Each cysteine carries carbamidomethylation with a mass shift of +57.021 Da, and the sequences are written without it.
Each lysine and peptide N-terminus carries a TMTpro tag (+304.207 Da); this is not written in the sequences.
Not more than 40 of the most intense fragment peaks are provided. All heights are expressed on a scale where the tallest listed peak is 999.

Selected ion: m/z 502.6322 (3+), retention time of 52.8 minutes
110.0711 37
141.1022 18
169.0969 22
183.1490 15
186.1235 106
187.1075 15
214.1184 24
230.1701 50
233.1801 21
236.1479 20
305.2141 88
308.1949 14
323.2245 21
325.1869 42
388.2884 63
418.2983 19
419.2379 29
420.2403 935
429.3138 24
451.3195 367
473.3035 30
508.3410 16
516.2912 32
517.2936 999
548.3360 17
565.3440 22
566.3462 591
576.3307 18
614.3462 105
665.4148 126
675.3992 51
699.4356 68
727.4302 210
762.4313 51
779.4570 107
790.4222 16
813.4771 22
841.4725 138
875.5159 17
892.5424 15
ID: DPPLNVDK
Est. probability: 0.99
Close rivals: none close
Mods: only the fixed ones
Monoisotopic mass: 1504.8746 Da
Mass error: +0.1 ppm
Source protein: Ras-related protein M-Ras (Mras, P97538)
Species: Rattus norvegicus
Neutral mass: 1504.875 Da
What each peak is:
186.1235  int(NV-28)
214.1184  int(NV)
305.2141  cleaved tag
308.1949  int(PPL)
325.1869  int(PLN)
420.2403  b1
451.3195  y1
517.2936  b2
548.3360  y2-18
566.3462  y2
614.3462  b3
665.4148  y3
699.4356  a4
727.4302  b4
762.4313  y4-17
779.4570  y4
813.4771  a5
841.4725  b5
875.5159  y5-17
892.5424  y5

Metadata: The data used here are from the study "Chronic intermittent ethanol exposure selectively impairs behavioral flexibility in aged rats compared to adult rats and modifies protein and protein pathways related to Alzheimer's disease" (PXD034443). The biological source of the sample is Rattus norvegicus. Sample conditions: material: hippocampus; time: young adult (8 weeks old at start); tmt mix: ethanol gavage and water gavage rats; fraction: 22. Protease: trypsin. Data were collected on Q Exactive HF.